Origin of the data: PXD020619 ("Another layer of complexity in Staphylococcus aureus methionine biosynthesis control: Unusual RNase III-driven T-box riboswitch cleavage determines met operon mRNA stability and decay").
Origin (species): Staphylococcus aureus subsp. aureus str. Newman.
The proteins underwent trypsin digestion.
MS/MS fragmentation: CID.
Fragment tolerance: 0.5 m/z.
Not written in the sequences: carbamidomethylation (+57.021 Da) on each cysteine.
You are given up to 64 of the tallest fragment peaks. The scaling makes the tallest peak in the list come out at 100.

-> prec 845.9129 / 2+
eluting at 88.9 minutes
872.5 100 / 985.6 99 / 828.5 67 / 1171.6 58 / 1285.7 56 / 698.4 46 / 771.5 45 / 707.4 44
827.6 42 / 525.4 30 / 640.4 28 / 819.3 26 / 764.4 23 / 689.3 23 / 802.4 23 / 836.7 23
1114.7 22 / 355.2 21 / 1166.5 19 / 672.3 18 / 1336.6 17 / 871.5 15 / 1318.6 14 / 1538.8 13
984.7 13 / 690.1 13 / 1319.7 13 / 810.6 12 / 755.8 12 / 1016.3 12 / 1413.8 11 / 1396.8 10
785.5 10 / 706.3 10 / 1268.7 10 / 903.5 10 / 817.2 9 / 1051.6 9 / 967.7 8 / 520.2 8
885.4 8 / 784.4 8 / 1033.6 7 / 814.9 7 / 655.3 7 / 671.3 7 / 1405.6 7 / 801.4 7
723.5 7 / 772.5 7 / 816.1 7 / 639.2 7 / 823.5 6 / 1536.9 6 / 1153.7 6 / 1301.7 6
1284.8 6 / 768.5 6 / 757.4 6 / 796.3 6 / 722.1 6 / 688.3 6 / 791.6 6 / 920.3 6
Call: YNQNGELTMDGISLK(+8.01) (0.99)
PTMs: a heavy SILAC label on K15 | Calculated monoisotopic mass: 1689.8123 Da | Precursor error: -0.6 ppm | Bond coverage: 12 of 14 | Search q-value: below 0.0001 | Source protein: Diaminopimelate decarboxylase (lysA, A0A0H3KCP4) | Protein's organism: Staphylococcus aureus | Measured neutral mass: 1689.811 Da | Order taken from the database: G11-I12, S13-L14
Annotation: y3 = 355.2; y5 = 525.4; y6 = 640.4; y7 = 771.5; y8 = 872.5; y9 = 985.6; y10 = 1114.7; y11 = 1171.6; y12 = 1285.7; y13 = 1413.8; y13++ = 707.4; y14++ = 764.4; b4 = 520.2; b6 = 706.3; b7 = 819.3; b8 = 920.3; b9 = 1051.6; b10 = 1166.5; b12 = 1336.6; b14 = 1536.9; y9-H2O = 967.7; y11-H2O = 1153.7; y12-NH3 = 1268.7; y13-NH3 = 1396.8; y13-H2O++ = 698.4; b6-H2O = 688.3; b6-NH3 = 689.3; b7-H2O = 801.4; b7-NH3 = 802.4; b9-H2O = 1033.6; b12-H2O = 1318.6; b13-H2O = 1405.6; p-H2O++ = 836.7; b6-NH3 isotope = 690.1; y7 isotope = 772.5; b12-H2O isotope = 1319.7